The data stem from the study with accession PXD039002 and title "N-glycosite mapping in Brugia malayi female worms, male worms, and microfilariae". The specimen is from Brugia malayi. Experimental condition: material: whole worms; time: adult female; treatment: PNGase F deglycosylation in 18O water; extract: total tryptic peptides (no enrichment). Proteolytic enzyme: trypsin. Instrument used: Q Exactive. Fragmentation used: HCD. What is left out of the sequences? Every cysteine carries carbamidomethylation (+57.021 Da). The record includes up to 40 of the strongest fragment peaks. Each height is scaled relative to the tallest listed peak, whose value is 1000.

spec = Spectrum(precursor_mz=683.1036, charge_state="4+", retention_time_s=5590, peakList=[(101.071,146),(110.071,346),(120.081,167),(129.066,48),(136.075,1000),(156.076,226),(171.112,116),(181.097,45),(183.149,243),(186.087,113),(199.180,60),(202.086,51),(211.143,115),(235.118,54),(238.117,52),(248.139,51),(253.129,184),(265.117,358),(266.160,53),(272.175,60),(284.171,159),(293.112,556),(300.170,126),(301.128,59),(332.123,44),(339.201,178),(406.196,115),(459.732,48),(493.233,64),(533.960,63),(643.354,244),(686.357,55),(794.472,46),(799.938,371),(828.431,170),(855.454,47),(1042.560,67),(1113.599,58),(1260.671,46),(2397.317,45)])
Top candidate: YEILDGGPTGQPIQFATIGQPVYHK, probable
PTMs: none
Precursor mass error: -0.3 ppm
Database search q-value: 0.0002
Measured neutral mass: 2728.385 Da
Ion assignments:
136.075  Y immonium
293.112  b2
799.938  y14++
265.117  a2
110.071  H immonium
643.354  y5
183.149  internal PI-CO
339.201  internal QPI
828.431  y7
120.081  F immonium
284.171  y2
101.071  Q immonium
171.112  internal IG
406.196  b3
211.143  internal PI
186.087  internal GQ
1042.560  y9
301.128  internal YH
1113.599  y10
686.357  y12-NH3++
266.160  y2-H2O
855.454  y15-NH3++
1260.671  y11